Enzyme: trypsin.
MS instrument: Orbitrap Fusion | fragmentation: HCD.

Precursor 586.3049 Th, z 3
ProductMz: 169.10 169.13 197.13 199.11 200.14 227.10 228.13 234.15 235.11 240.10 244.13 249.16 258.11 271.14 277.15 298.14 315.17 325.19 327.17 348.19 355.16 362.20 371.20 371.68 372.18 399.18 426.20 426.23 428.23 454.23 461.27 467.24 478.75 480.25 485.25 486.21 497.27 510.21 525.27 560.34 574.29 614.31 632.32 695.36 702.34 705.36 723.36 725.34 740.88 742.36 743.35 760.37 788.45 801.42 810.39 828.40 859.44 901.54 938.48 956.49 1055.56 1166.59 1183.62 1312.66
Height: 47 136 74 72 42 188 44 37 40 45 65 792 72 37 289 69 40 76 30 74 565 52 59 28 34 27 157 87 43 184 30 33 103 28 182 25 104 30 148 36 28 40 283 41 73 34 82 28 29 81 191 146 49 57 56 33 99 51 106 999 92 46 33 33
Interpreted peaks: 956.49 is y9 | 249.16 is a2 | 355.16 is internal PEQ | 277.15 is b2 | 632.32 is y6 | 743.35 is y7-NH3 | 227.10 is internal PE | 454.23 is internal PEQV | 485.25 is y5 | 426.20 is internal APEQ | 760.37 is y7 | 169.13 is internal VP-CO | 938.48 is y9-H2O | 478.75 is y9²⁺ | 859.44 is y8 | 1055.56 is y10 | 742.36 is y7-H2O | 325.19 is internal QVP | 348.19 is b3 | 197.13 is internal VP | 702.34 is b6 | 258.11 is internal EQ | 199.11 is internal PE-CO | 298.14 is internal APE | 371.20 is y3 | 801.42 is b7 | 169.10 is internal AP | 1166.59 is y11-NH3 | 240.10 is internal EQ-H2O | 228.13 is internal QV | 428.23 is y4 | 200.14 is internal QV-CO | 614.31 is y6-H2O | 234.15 is y2 | 372.18 is y7-NH3²⁺ | 705.36 is y13²⁺ | 1183.62 is y11 | 1312.66 is y12 | 467.24 is y5-H2O | 740.88 is y14²⁺ | 371.68 is y7-H2O²⁺ | 574.29 is b5 | 399.18 is internal FGGH
Best candidate: YIAPEQVPVQFGGHSK
Match confidence: firm, 99%
Mods: none | Elemental formula: C81H121N21O23 | Precursor error: -0.9 ppm | Backbone bonds with an ion: 13 of 15 | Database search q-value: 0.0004